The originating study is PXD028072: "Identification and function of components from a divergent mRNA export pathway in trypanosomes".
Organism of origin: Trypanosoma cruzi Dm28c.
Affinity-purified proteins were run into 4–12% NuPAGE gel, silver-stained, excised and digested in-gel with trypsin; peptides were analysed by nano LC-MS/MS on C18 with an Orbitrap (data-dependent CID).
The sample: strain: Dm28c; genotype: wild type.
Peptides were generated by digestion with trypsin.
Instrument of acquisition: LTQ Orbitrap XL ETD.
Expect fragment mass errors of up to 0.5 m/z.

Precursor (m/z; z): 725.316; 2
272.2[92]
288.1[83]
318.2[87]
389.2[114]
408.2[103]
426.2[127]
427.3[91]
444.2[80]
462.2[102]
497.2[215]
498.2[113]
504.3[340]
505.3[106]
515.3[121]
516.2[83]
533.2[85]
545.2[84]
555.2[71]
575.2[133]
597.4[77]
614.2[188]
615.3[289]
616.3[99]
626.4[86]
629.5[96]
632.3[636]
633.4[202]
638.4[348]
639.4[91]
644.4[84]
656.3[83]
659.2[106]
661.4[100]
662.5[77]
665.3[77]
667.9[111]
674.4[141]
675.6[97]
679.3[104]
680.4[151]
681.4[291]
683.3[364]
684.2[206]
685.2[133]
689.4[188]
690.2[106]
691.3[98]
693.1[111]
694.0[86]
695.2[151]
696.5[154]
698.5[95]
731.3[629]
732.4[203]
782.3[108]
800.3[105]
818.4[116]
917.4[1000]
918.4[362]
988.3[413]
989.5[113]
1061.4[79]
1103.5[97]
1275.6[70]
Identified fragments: y(3) = 318.2; y(4) = 389.2; b(5)-H2O = 444.2; b(5) = 462.2; y(5) = 504.3; y(5) isotope = 505.3; b(6)-H2O = 515.3; b(6) = 533.2; y(6)-NH3 = 615.3; y(6)-NH3 isotope = 616.3; y(6) = 632.3; y(6) isotope = 633.4; y(12)++ = 638.4; y(7) = 731.3; y(7) isotope = 732.4; b(8)-H2O = 800.3; b(8) = 818.4; y(8) = 917.4; y(8) isotope = 918.4; y(9) = 988.3; y(9) isotope = 989.5; b(10) = 1061.4; y(10) = 1103.5
Proposed peptide: SSN(deam)GDAWVQDANGK [very high, 98%]
Modifications: deamidation on N3 | Share of listed intensity explained: 53% | Bond coverage: 9 of 13 | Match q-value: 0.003 | Observed mass: 1448.617 Da